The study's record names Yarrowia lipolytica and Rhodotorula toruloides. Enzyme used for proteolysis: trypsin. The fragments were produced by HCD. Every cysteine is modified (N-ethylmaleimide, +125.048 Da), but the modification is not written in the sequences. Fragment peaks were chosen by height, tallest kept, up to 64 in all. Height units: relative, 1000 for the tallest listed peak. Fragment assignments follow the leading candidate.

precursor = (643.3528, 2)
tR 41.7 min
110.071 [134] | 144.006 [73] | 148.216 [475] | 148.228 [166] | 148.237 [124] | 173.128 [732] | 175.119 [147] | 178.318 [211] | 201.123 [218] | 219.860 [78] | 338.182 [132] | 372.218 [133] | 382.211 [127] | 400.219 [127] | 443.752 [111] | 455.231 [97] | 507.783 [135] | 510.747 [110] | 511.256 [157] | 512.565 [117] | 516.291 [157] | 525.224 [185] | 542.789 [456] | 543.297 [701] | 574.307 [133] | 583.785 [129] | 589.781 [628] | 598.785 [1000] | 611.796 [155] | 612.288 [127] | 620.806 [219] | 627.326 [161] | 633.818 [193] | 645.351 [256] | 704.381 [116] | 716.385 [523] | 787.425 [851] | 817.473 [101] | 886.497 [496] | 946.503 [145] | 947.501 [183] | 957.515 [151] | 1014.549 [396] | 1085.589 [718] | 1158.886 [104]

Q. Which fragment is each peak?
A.
175.119: y1 +R
574.307: y4 +HYV
645.351: y5 +A
716.385: y6 +A
787.425: y7 +A
886.497: y8 +V
443.752: y8^2
957.515: y9 +A
1014.549: y10 +G
507.783: y10^2
1085.589: y11 +A
543.297: y11^2
201.123: b2 +SI
400.219: b5 +AGA
382.211: b5-H2O
173.128: a2
110.071: imm(H)

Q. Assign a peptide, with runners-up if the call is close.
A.
1. SIAGAVAAAHYVR [0.99]

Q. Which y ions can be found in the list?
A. y1, y4, y5, y6, y7, y8, y9, y10 and y11.